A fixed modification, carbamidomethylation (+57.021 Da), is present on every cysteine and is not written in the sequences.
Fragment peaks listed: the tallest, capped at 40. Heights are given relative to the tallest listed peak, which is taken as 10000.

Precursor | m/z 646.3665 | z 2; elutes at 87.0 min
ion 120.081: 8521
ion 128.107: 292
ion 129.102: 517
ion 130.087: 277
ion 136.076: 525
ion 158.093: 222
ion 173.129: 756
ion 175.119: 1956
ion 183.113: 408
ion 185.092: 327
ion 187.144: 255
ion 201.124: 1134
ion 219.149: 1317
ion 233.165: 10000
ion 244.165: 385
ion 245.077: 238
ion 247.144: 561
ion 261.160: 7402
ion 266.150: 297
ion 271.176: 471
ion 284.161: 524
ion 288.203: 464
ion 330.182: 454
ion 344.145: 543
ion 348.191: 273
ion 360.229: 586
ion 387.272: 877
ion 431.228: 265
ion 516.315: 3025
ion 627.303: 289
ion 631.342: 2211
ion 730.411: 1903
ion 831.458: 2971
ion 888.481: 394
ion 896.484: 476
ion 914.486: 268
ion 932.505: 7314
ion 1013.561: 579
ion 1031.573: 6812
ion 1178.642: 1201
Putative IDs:
1) IFVSTIDEVIR (90%)
2) IFVTSIDEVIR (5%)
Formula: C59H98N14O18; Error: +0.1 ppm; Explained intensity: 81%; Cleavages seen: 8 of 10; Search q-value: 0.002; Measured neutral mass: 1290.718 Da
Assigned peaks, taking the likeliest candidate: y1+ at 175.119 | y2+ at 288.203 | y3+ at 387.272 | y4+ at 516.315 | y5+ at 631.342 | y8+ at 932.505 | y9+ at 1031.573 | y10+ at 1178.642 | b2+ at 261.160 | b3+ at 360.229 | y1-NH3+ at 158.093 | y2-NH3+ at 271.176 | y8-H2O+ at 914.486 | y9-H2O+ at 1013.561 | a2+ at 233.165 | int(FV-CO) at 219.149 | int(DE) at 245.077 | int(FV) at 247.144 | int(DEV) at 344.145 | immonium F at 120.081

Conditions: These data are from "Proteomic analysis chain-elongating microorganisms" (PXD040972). The sample: organism: Clostridium kluyveri-dominated enrichment culture; material: cell pellet; medium: mineral medium. Digestion of the proteins employed trypsin. Fragmentation: HCD; instrument: Q Exactive.